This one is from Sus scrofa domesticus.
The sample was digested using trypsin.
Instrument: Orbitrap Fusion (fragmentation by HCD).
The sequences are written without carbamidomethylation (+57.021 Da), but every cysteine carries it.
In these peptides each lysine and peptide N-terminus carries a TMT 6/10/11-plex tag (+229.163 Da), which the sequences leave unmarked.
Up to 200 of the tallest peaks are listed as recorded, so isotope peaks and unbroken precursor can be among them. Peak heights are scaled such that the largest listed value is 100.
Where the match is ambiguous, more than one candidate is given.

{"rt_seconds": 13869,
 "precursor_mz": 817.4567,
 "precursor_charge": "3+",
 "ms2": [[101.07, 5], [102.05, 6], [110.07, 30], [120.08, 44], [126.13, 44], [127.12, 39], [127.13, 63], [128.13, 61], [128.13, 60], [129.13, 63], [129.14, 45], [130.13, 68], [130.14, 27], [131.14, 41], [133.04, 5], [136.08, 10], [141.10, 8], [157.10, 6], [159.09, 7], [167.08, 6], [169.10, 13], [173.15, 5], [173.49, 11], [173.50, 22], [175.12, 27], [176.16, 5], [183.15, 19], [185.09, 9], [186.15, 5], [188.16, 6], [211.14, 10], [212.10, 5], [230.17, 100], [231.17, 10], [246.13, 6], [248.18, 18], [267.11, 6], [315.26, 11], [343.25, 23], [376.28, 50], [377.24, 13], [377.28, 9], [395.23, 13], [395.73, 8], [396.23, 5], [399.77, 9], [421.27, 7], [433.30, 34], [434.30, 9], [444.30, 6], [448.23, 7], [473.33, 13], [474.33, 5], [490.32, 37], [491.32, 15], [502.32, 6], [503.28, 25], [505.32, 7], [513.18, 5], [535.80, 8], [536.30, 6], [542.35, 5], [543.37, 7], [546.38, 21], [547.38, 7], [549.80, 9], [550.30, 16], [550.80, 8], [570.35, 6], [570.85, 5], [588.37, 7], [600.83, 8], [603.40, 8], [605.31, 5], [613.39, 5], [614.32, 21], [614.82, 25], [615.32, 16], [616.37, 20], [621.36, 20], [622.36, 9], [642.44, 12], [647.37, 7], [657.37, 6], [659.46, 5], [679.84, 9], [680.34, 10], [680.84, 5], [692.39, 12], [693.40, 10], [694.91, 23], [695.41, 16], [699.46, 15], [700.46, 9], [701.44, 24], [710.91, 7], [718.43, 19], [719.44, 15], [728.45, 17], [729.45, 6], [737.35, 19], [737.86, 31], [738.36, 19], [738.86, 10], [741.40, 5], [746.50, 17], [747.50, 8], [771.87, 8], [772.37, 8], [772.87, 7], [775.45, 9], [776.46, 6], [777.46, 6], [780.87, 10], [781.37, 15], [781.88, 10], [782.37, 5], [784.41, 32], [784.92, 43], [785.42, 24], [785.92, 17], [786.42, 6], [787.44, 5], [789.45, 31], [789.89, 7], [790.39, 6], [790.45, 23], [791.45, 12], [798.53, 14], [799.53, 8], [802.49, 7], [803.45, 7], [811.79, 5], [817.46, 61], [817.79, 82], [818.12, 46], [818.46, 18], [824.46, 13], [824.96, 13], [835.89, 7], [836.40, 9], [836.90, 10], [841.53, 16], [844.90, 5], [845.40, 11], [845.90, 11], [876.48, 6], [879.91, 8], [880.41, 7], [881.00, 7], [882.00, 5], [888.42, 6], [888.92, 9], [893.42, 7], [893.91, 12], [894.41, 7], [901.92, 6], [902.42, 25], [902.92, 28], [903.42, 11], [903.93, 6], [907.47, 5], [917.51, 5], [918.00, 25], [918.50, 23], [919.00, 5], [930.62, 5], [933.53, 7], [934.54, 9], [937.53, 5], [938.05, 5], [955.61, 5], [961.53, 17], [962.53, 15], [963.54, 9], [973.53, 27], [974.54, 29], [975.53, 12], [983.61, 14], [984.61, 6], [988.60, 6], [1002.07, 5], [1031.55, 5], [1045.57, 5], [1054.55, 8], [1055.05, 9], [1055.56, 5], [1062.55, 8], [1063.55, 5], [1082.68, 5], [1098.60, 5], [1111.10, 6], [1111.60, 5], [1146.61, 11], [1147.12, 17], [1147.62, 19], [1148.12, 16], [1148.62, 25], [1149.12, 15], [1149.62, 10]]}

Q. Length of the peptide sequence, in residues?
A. Residue count: 16.

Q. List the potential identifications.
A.
* LCLPSFDKVELLECIR (confidence 99%)

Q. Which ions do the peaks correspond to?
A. 102.05 immonium E | 120.08 immonium F | 126.13 reporter | 127.12 reporter | 127.13 reporter | 128.13 reporter | 128.13 reporter | 129.13 reporter | 129.14 reporter | 130.13 reporter | 130.14 reporter | 131.14 reporter | 133.04 immonium C(cam) | 175.12 y1 | 230.17 cleaved tag | 231.17 cleaved tag 13C | 315.26 a1 | 343.25 b1 | 448.23 y3 | 503.28 b2 | 588.37 a3 | 616.37 b3 | 694.91 y9^2 | 695.41 y9^2 13C | 803.45 y6 | 811.79 p-NH3^3 | 817.46 p^3 | 817.79 p^3 13C | 818.12 p^3 13C2 | 818.46 p^3 13C3 | 824.46 b10^2 | 824.96 b10^2 13C | 881.00 b11^2 | 918.00 y13^2 | 918.50 y13^2 13C | 919.00 y13^2 13C2 | 974.54 y14^2 | 1002.07 b13^2 | 1031.55 y8 | 1054.55 y15^2 | 1055.05 y15^2 13C | 1055.56 y15^2 13C2 | 1062.55 b7 | 1063.55 b7 13C
Another precursor seems to contribute: FIIDGWHEMDSQNPLFQPSPAMNK, charge 4, m/z 815.91; its peaks: 376.28 y1 | 490.32 b2 | 603.40 b3 | 621.36 y3 | 692.39 y4 | 718.43 b4 | 775.45 b5 | 789.45 y5 | 876.48 y6 | 961.53 b6 | 973.53 y7 | 1098.60 b7